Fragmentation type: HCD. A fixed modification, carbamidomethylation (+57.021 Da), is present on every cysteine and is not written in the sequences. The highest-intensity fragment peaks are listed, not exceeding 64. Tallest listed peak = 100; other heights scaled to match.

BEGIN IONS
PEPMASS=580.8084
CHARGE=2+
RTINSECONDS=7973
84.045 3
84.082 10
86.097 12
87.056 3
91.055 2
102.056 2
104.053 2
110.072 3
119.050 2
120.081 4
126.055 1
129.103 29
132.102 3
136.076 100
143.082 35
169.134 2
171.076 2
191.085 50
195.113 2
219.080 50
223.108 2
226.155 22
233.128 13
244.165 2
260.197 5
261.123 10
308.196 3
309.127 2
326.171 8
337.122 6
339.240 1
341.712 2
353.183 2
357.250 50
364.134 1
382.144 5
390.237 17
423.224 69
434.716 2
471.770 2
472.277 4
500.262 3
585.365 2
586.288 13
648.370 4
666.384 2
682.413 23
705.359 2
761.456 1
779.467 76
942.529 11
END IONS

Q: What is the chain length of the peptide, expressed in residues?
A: A total of 10 residues.

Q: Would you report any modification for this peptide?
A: The answer is no.

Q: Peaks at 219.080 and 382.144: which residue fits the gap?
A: Between the peaks lies a gap of 163.064, matching tyrosine (Y), for which the residue mass is 163.063.

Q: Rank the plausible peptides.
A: SMYPPLDPKL
Confidence: very high, 99%

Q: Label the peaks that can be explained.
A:
- 132.10: y1
- 260.20: y2
- 357.25: y3
- 472.28: y4
- 585.37: y5
- 682.41: y6
- 341.71: y6^2
- 779.47: y7
- 390.24: y7^2
- 942.53: y8
- 471.77: y8^2
- 219.08: b2
- 382.14: b3
- 339.24: y3-H2O
- 761.46: y7-H2O
- 364.13: b3-H2O
- 191.09: a2
- 195.11: int. PP
- 226.16: int. PK
- 233.13: int. YP-CO
- 261.12: int. YP
- 308.20: int. PPL
- 326.17: int. PLD
- 423.22: int. PPLD
- 648.37: int. PPLDPK
- 84.08: imm(K-NH3)
- 86.10: imm(L/I)
- 104.05: imm(M)
- 136.08: imm(Y)